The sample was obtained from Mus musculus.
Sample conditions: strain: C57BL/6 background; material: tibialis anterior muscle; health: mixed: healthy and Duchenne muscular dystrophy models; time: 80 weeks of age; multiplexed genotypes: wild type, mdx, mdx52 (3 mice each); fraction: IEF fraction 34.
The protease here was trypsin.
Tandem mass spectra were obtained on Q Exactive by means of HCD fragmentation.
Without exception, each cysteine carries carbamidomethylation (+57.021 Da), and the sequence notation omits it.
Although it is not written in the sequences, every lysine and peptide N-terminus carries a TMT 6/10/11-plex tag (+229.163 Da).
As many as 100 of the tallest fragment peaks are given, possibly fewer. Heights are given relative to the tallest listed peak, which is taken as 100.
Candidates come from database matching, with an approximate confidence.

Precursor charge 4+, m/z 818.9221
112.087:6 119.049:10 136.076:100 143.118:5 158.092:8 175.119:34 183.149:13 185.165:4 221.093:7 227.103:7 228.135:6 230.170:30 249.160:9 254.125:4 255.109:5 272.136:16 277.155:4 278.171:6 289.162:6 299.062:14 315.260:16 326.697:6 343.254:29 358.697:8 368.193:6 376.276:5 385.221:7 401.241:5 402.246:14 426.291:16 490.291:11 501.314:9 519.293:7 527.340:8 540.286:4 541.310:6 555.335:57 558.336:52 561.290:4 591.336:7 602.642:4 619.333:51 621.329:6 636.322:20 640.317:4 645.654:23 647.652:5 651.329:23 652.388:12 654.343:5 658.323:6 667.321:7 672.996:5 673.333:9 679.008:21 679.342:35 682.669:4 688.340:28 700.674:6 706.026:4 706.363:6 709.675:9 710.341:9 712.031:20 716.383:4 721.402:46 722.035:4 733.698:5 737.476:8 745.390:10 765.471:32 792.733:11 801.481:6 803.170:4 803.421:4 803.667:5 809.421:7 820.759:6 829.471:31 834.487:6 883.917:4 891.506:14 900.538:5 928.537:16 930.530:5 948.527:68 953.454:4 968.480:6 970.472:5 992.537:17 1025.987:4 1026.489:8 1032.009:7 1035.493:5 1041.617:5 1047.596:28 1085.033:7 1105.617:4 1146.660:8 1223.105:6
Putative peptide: LM(+15.99)EPIYLVEIQCPEQVVGGIYGVLNR with a calcium ion in place of two protons (+37.947 Da) (unlocalised)
Match confidence: 90%
Protein's organism: Mus musculus | Neutral mass: 3271.659 Da
Interpreted peaks: 112.087: immonium R-NH3; 136.076: immonium Y; 158.092: y1-NH3; 175.119: y1; 221.093: YG internal; 227.103: EP internal; 228.135: QV internal; 230.170: tag ion; 249.160: IY-CO internal; 272.136: y2-NH3; 277.155: IY internal; 289.162: y2; 315.260: a1; 343.254: b1; 385.221: y3-NH3; 402.246: y3; 426.291: b2-CH4SO; 490.291: b2; 501.314: y4; 541.310: y5-NH3; 555.335: b3-CH4SO; 558.336: y5; 591.336: a3; 619.333: b3; 652.388: b4-CH4SO; 716.383: b4; 721.402: y6; 765.471: b5-CH4SO; 801.481: a5; 829.471: b5; 834.487: y7; 891.506: y8; 928.537: b6-CH4SO; 948.527: y9; 970.472: y17++; 992.537: b6; 1025.987: y18-H2O++; 1026.489: y18-NH3++; 1041.617: b7-CH4SO; 1047.596: y10; 1105.617: b7; 1146.660: y11